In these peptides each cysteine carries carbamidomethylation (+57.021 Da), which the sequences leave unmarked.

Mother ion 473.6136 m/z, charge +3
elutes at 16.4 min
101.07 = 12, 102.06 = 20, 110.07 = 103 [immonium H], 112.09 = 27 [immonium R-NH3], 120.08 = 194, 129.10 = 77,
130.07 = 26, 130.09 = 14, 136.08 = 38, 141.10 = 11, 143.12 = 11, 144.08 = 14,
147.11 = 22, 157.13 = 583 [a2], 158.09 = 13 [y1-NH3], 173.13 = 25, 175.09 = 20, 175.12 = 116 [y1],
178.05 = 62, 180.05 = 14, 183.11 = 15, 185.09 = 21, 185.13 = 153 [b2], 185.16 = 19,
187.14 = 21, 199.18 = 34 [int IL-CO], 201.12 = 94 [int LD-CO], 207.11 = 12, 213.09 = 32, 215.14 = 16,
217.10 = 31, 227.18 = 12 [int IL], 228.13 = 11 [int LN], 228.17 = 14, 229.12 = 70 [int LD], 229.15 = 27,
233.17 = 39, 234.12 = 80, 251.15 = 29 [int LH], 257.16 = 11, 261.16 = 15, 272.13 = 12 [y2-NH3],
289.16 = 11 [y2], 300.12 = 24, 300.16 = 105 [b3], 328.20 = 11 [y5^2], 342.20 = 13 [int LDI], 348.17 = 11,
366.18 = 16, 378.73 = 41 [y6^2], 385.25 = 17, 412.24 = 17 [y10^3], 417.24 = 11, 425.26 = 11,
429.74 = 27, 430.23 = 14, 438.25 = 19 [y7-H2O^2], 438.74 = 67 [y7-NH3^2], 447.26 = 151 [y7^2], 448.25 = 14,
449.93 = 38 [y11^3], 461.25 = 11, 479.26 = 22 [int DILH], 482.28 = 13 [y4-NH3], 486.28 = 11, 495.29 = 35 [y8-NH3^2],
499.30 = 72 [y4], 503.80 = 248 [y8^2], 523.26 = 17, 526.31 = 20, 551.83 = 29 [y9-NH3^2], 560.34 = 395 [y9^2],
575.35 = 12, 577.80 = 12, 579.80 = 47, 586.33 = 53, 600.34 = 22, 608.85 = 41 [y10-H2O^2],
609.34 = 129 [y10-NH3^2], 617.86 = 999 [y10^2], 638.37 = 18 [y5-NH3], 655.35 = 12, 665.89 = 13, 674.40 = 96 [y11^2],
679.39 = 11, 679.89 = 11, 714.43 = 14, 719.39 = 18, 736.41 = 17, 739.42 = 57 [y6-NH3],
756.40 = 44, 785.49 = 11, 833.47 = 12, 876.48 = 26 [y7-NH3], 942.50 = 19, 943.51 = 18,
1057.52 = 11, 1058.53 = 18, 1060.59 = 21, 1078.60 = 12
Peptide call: ALDILHTRPLNR [99%]
Modifications: none | Elemental formula: C62H107N21O17 | Calculated monoisotopic mass: 1417.8154 Da | Precursor error: +2.5 ppm | Share of listed intensity explained: 72% | Cleavages seen: 10 of 11 | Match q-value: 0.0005 | Observed mass: 1417.819 Da | Stretches of unproven order: P9-L10
Likely co-fragmented peptide: NFPDSVTETHLR [z=3] - y3 at 425.26 | y4 at 526.31 | y5 at 655.35 | y6 at 756.40 | y8 at 942.50

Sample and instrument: Sample source (organism): Plasmodium falciparum 3D7. The study characterizes histone post-translational modifications in Plasmodium falciparum gametocytes across development. Histones were extracted from early (day 4, stage II), middle (day 8, stage III-IV) and late (day 12, stage V) gametocytes and analysed by mass spectrometry. Experimental condition: strain: 3D7; material: gametocytes; extract: acid-extracted histones, in-gel digest. Enzyme: trypsin. Tandem mass spectra were obtained on Q Exactive Plus.